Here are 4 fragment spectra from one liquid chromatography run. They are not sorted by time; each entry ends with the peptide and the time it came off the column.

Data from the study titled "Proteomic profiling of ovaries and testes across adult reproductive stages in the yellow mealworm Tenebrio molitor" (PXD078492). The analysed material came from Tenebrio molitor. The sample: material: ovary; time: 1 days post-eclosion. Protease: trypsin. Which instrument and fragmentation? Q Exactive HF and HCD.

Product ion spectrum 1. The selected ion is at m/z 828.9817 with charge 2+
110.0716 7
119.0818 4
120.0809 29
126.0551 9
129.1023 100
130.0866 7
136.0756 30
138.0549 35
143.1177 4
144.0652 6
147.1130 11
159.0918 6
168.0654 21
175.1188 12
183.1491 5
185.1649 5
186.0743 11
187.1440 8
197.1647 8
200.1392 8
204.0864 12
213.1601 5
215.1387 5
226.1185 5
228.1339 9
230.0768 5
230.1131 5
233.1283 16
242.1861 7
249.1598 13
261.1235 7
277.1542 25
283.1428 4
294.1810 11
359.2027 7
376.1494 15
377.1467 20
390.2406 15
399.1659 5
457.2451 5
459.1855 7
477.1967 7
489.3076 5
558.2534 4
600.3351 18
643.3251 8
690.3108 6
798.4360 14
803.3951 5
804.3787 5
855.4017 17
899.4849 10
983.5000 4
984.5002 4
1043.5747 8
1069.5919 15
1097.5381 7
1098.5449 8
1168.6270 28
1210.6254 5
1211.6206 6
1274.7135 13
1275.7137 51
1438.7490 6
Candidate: YIIVVGITPTPLGEGK - 99%
Fragment ions:
y1 +K 147.11
y6 600.34
y8 +PT 798.44
y9 +T 899.48
y11 +GI 1069.59
b2 +YI 277.15
b3 +I 390.24
b4 +V 489.31
y1-H2O 129.10
y1-NH3 130.09
a2 249.16
imm. Y 136.08
Likely interfering peptide: KIPYDTVNLNLINKPDWYFK (3+, m/z 827.78): b2 242.19, y2 294.18, y3 457.25, y4 643.33, y6 855.40, y7 983.50, y8 1097.54, y9 1210.63
RT: 107.6 min

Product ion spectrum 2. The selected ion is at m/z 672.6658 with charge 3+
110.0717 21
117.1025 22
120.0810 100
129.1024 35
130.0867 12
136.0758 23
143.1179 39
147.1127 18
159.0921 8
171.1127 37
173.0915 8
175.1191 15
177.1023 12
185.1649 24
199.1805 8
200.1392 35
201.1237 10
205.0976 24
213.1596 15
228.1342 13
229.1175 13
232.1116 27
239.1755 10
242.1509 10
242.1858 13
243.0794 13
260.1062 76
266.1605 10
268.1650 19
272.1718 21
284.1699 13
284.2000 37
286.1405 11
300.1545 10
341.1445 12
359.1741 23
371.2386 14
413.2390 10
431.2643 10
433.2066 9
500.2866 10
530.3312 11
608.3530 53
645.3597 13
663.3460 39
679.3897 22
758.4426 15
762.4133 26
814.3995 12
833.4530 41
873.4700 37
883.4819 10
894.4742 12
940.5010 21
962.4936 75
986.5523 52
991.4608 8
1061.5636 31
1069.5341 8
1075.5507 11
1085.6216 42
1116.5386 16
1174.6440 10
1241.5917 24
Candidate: FGLDATAVGDEGGFAPNIHK - 99%
Fragment ions:
y1 +K 147.11
y2 +H 284.17
y5 +PNI 608.35
y6 +A 679.39
y8 +GF 883.48
y9 +G 940.50
y10 +E 1069.53
y12 +GD 1241.59
b2 +FG 205.10
b4 +LD 433.21
y1-H2O 129.10
y1-NH3 130.09
y2-H2O 266.16
a2 177.10
int(AVG) 228.13
int(GLD) 286.14
int(LDA) 300.15
imm. H 110.07
imm. F 120.08
RT: 94.8 min

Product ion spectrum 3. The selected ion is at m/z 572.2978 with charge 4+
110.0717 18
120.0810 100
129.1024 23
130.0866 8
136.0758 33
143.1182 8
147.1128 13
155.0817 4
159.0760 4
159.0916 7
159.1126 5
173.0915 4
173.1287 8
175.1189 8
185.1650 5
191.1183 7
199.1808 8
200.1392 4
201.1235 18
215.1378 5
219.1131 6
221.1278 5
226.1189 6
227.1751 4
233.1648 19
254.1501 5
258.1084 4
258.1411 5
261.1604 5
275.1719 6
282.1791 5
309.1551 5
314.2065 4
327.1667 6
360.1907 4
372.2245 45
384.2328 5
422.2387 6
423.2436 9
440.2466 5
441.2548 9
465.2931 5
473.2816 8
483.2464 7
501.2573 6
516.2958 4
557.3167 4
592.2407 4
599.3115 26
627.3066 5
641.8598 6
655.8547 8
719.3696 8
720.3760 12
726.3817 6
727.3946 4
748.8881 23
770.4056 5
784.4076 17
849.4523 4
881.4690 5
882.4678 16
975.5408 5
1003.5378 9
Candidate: WRYPSLSIHGIEGAFAEPGAK - 99%
Fragment ions:
y1 +K 147.11
y3 +GA 275.17
y4 +P 372.22
y7 +FAE 719.37
y7^2 360.19
b8 1003.54
b10^2 +HG 599.31
b11^2 +I 655.85
b12^2 +E 720.38
b13^2 +G 748.89
b14^2 +A 784.41
y1-H2O 129.10
y1-NH3 130.09
y2-H2O 200.14
y2-NH3 201.12
a8 975.54
int(PG) 155.08
int(AF-CO) 191.12
int(AF) 219.11
int(PGA) 226.12
int(EGA) 258.11
int(LSI) 314.21
imm. H 110.07
imm. F 120.08
imm. Y 136.08
imm. W 159.09
RT: 101.6 min

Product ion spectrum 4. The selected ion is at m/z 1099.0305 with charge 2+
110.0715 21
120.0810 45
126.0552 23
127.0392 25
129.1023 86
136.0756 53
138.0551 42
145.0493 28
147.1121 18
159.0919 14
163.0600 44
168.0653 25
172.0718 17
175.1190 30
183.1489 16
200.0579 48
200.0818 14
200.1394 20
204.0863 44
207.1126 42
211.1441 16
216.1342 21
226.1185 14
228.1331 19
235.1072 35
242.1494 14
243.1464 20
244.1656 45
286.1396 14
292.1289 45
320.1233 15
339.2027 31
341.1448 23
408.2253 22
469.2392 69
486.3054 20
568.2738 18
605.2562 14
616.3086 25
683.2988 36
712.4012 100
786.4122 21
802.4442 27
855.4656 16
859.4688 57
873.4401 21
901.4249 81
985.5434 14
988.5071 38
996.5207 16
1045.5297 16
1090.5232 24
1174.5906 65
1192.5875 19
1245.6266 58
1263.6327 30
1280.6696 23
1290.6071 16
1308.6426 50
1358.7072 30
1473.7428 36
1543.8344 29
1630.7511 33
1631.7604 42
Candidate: AYGFDGLDLAWEFPENKPK - 99%
Fragment ions:
y1 +K 147.11
y2 +P 244.17
y4 +NK 486.31
y6 +PE 712.40
y7 +F 859.47
y8 +E 988.51
y9 +W 1174.59
y10 +A 1245.63
y11 +L 1358.71
y12 +D 1473.74
b2 +AY 235.11
b3 +G 292.13
y1-H2O 129.10
a2 207.11
prec-NH3^2 1090.52
int(DGL) 286.14
int(GFD) 320.12
int(PEN) 341.14
int(PENK) 469.24
imm. F 120.08
imm. Y 136.08
imm. W 159.09
RT: 112.6 min